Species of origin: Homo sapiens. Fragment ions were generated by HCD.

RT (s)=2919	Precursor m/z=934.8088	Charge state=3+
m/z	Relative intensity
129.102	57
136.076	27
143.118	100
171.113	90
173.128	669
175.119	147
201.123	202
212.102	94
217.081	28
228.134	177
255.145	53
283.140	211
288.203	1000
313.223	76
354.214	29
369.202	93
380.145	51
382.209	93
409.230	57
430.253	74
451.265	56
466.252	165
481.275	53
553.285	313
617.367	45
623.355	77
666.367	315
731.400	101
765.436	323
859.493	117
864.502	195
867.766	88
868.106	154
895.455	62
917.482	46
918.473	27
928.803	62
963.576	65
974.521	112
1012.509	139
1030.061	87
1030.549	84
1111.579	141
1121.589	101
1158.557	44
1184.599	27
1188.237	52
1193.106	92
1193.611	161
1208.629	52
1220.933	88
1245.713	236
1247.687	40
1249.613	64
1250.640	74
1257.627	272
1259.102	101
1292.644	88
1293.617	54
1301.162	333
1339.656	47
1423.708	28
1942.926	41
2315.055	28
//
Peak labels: [(175.119, "y_1"), (288.203, "y_2"), (617.367, "y_5"), (731.400, "y_6"), (859.493, "y_7"), (430.253, "y_7(2+)"), (974.521, "y_8"), (1121.589, "y_9"), (1250.640, "y_10"), (895.455, "y_15(2+)"), (1030.061, "y_17(2+)"), (1111.579, "y_18(2+)"), (1193.106, "y_19(2+)"), (1301.162, "y_21(2+)"), (867.766, "y_21(3+)"), (201.123, "b_2"), (1012.509, "b_8"), (1208.629, "b_10"), (1423.708, "b_12"), (1942.926, "b_16"), (1257.627, "b_21(2+)"), (1184.599, "y_19-NH3(2+)"), (1292.644, "y_21-NH3(2+)"), (173.128, "a_2"), (928.803, "parent-NH3(3+)"), (217.081, "int(SE)"), (380.145, "int(SEY)"), (136.076, "immonium Y"), (868.106, "y_21(3+) 13C"), (1193.611, "y_19(2+) 13C")]
Best candidate: TVSEYYLRPVSQQEFDKNTLDLR selected as M+1 (confidence 0.90)
Modifications: none | Source protein: G-patch domain and KOW motifs-containing protein (GPKOW, Q92917) | Location: 283-305 | Taxon: Homo sapiens